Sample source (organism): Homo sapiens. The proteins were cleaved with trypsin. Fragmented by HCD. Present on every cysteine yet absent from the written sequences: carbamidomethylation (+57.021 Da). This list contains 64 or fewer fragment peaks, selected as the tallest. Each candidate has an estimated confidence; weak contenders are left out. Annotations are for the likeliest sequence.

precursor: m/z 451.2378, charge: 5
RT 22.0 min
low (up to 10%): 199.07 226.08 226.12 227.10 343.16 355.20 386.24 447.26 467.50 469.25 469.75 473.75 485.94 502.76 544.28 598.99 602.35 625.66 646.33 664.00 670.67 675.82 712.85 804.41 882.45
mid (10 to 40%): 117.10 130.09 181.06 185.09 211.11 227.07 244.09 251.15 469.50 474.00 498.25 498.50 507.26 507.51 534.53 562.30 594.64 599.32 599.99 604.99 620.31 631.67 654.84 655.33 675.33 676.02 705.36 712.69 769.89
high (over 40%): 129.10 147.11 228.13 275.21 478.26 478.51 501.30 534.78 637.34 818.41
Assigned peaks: 147.11 = y1+ +K, 275.21 = y2+ +K, 501.30 = y4+ +PE, 251.15 = y4++, 602.35 = y5+ +T, 447.26 = y11+++, 562.30 = y14+++ +TED, 604.99 = y15+++ +Q, 637.34 = y16+++ +P, 228.13 = b2+ +VQ, 343.16 = b3+ +D, 129.10 = y1-H2O+, 130.09 = y1-NH3+, 386.24 = y3-H2O+, 211.11 = b2-NH3+, 355.20 = int(PEK)
Interpretation: VQDPQTEDRRLQPSTPEKK 99%
Chemical formula: C94H158N30O34; Theoretical neutral mass: 2251.1557 Da; Bond coverage: 9 of 18; Protein match: Fizzy-related protein homolog (FZR1, Q9UM11); Protein's organism: Homo sapiens; Observed mass: 2251.153 Da